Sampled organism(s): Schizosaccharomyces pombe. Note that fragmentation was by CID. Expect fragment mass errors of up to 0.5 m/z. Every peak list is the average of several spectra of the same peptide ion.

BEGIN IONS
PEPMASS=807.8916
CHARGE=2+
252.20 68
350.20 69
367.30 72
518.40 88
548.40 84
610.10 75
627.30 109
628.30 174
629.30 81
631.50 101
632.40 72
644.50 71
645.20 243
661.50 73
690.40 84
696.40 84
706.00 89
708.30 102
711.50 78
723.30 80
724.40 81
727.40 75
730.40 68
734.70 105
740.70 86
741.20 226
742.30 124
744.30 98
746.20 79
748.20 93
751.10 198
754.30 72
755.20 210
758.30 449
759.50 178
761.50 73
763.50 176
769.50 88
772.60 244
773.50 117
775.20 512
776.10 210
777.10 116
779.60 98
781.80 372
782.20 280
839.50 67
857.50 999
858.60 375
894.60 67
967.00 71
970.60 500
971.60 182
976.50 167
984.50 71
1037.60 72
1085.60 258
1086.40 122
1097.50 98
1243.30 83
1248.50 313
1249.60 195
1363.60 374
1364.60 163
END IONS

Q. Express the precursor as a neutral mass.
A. 1613.769 Da, found by subtracting 1.00728 from the m/z and multiplying the difference by 2.

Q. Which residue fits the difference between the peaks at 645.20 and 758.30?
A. The spacing of 113.10 matches leucine or isoleucine (L/I), whose residue mass is 113.08.

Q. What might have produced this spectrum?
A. NHDYDLPEIQGSVK
Confidence: 0.99

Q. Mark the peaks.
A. b2 at 252.20; b3-NH3 at 350.20; b3 at 367.30; y5 at 518.40; b5-H2O at 627.30; b5-NH3 at 628.30; b5-NH3 13C at 629.30; y6 at 631.50; b5 at 645.20; a6 at 730.40; b6-NH3 at 741.20; b6-NH3 13C at 742.30; y13++ at 751.10; b6 at 758.30; y8-H2O at 839.50; y8 at 857.50; y8 13C at 858.60; y9 at 970.60; y9 13C at 971.60; b8 at 984.50; y10 at 1085.60; y10 13C at 1086.40; b9 at 1097.50; y11 at 1248.50; y11 13C at 1249.60; y12 at 1363.60; y12 13C at 1364.60